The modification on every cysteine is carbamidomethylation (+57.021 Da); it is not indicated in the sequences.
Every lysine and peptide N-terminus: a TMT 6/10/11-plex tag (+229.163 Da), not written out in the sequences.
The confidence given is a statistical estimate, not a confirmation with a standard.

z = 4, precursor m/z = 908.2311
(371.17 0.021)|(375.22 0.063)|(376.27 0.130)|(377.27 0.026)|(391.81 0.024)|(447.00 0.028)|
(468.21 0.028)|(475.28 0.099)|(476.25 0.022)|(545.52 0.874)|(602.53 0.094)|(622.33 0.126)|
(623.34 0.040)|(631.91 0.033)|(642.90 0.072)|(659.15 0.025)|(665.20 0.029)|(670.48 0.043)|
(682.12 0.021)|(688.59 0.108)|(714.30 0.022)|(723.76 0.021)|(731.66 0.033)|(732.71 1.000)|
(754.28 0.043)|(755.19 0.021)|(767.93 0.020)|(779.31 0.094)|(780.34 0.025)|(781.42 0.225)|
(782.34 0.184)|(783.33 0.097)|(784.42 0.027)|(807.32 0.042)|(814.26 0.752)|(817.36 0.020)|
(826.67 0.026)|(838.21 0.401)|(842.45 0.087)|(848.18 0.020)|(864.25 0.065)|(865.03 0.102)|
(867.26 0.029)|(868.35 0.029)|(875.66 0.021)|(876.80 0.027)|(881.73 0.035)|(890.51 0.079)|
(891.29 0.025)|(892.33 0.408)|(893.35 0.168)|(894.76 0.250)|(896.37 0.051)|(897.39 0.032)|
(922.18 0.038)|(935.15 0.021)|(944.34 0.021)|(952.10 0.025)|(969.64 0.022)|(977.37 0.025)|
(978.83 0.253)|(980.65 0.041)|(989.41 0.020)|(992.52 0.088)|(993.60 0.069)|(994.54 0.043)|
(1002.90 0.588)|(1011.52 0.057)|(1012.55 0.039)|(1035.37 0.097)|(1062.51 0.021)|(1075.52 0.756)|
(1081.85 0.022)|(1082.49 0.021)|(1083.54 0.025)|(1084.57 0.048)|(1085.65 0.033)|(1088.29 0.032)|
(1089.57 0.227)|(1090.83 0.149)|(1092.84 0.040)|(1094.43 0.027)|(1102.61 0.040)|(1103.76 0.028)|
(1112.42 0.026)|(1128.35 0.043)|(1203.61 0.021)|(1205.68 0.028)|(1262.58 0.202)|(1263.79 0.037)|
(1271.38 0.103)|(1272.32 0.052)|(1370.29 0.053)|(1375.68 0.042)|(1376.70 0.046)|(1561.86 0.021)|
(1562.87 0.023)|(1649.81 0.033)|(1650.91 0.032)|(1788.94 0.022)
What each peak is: 376.27: y1, 377.27: y1 iso1, 475.28: y2, 476.25: y2 iso1, 545.52: y7++, 602.53: y8++, 622.33: y3, 623.34: y3 iso1, 665.20: b4, 688.59: b10++, 732.71: y10++, 779.31: b5, 780.34: b5 iso1, 781.42: b11++, 782.34: y4, 783.33: y4 iso1, 814.26: y11++, 838.21: b12++, 892.33: b6, 893.35: b6 iso1, 894.76: b13++, 952.10: b14++, 978.83: y14++, 989.41: b7, 992.52: y6, 1002.90: b15++, 1035.37: y15++, 1075.52: b16-H2O++, 1089.57: y7, 1102.61: b8, 1103.76: b8 iso1, 1203.61: y8, 1262.58: b9, 1271.38: b19++, 1375.68: b10, 1561.86: b11, 1562.87: b11 iso1
Ranking:
1. GNTYNIPICLWLLDTYPYNPPICFVK 0.99
Formula: C166[13C]8H259N35[15N]2O43S2
Precursor error: +2.3 ppm
Intensity explained: 76%
Bond coverage: 20 of 25
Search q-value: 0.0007
Protein match: Tumor susceptibility gene 101 protein (TSG101, Q99816)
Organism: Homo sapiens
Observed mass: 3628.895 Da

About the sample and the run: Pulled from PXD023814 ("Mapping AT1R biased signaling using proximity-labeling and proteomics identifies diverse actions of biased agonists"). The sample is from Homo sapiens. Experimental condition: material: cells (streptavidin-enriched proximity-labeled proteins); genotype: doxycycline-inducible AT1R-APEX overexpression; extract: biotin-streptavidin enrichment; method: TMT multiplexed labeling, Orbitrap. Enzyme used for proteolysis: trypsin. Fragmentation type: CID. Fragment m/z values are accurate only to about 0.5.